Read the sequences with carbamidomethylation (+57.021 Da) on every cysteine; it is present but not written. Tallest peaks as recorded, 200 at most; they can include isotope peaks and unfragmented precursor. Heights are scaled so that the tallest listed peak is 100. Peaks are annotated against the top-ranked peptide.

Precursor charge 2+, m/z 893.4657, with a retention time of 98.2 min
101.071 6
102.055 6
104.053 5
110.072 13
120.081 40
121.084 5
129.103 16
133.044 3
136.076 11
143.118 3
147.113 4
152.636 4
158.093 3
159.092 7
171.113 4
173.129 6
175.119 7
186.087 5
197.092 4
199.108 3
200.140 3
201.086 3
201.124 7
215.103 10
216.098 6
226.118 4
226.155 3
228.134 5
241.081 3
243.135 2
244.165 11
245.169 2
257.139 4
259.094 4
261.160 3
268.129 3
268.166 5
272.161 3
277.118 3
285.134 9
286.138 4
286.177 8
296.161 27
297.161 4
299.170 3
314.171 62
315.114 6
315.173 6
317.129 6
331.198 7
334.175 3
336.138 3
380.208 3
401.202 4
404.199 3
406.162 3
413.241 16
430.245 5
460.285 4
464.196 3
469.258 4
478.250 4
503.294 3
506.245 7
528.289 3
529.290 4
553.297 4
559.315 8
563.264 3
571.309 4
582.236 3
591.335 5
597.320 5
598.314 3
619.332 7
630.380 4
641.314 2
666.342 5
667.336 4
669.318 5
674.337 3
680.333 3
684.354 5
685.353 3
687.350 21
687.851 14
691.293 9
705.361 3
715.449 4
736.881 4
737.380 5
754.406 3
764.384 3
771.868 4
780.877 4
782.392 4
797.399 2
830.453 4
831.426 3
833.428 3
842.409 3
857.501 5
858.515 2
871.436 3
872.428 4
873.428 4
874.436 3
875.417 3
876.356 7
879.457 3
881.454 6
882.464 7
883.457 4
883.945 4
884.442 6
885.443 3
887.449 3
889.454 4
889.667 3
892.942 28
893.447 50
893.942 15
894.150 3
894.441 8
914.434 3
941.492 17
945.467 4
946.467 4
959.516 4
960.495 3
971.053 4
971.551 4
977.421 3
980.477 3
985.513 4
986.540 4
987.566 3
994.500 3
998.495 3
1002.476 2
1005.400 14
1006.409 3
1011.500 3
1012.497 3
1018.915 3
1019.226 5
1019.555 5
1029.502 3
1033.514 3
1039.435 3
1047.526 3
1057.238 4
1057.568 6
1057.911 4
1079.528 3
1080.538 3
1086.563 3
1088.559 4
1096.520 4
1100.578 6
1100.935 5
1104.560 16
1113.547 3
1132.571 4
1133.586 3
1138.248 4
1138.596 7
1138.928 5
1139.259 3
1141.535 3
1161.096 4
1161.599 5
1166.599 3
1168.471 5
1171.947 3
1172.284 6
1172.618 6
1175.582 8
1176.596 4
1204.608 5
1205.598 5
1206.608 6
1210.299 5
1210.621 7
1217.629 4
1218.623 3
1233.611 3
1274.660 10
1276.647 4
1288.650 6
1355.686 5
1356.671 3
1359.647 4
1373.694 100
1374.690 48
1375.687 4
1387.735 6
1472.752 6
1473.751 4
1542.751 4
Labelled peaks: 102.055 = Imm-E, 158.093 = y1-NH3, 175.119 = y1, 197.092 = b2-H2O, 215.103 = b2, 268.129 = internal PTS-H2O, 272.161 = internal ALS, 286.138 = internal PTS, 286.177 = a3, 296.161 = b3-H2O, 314.171 = b3, 315.173 = b3 iso1, 413.241 = b4, 460.285 = y4, 687.350 = y13^2, 687.851 = y13^2 iso1, 715.449 = y7, 736.881 = y14^2, 737.380 = y14^2 iso1, 959.516 = y9, 1088.559 = y10, 1175.582 = y11, 1276.647 = y12, 1355.686 = y13-H2O, 1356.671 = y13-NH3, 1373.694 = y13, 1374.690 = y13 iso1, 1375.687 = y13 iso2, 1472.752 = y14, 1473.751 = y14 iso1
Ranked matches:
1. [Acetyl]-ATVVPTSEEDAALSVVR 99%
PTMs: acetylation on the N-terminus | Error: +0.7 ppm | Bonds covered: 10 of 16 | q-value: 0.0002 | Observed mass: 1784.917 Da

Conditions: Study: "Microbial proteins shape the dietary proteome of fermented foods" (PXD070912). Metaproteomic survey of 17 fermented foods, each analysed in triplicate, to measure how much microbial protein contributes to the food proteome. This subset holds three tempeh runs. Protease for the digest: trypsin. Instrument: Orbitrap Exploris 480 (fragmentation by HCD).